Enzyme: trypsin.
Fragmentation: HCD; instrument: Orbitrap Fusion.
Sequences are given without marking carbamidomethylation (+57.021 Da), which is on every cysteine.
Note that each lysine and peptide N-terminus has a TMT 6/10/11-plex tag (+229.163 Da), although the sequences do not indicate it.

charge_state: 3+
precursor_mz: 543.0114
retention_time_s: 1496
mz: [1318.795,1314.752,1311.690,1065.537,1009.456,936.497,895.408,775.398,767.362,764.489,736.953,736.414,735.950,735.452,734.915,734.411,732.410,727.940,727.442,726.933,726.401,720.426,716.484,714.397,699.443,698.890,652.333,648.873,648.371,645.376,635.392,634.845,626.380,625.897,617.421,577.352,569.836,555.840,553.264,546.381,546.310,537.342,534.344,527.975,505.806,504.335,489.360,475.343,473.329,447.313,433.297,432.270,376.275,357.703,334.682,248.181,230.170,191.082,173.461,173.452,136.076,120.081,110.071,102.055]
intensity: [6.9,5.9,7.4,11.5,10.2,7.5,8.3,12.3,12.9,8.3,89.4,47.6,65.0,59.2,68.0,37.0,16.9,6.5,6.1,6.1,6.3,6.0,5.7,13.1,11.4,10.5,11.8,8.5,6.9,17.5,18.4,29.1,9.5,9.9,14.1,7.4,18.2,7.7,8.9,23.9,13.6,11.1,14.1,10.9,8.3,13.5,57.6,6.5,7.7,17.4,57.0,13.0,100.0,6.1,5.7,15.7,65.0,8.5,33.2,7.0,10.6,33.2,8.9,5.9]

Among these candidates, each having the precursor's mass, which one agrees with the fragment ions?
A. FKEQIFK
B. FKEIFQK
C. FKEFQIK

Choice C (FKEFQIK).

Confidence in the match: 0.98
Peak assignments: 102.06 (immonium E), 120.08 (immonium F), 230.17 (tag ion), 376.28 (y1), 432.27 (b3(2+)), 489.36 (y2), 505.81 (b4(2+)), 537.34 (p-17(3+)), 569.84 (b5(2+)), 617.42 (y3), 625.90 (y6(2+)), 626.38 (b6(2+)), 716.48 (b2-18), 764.49 (y4)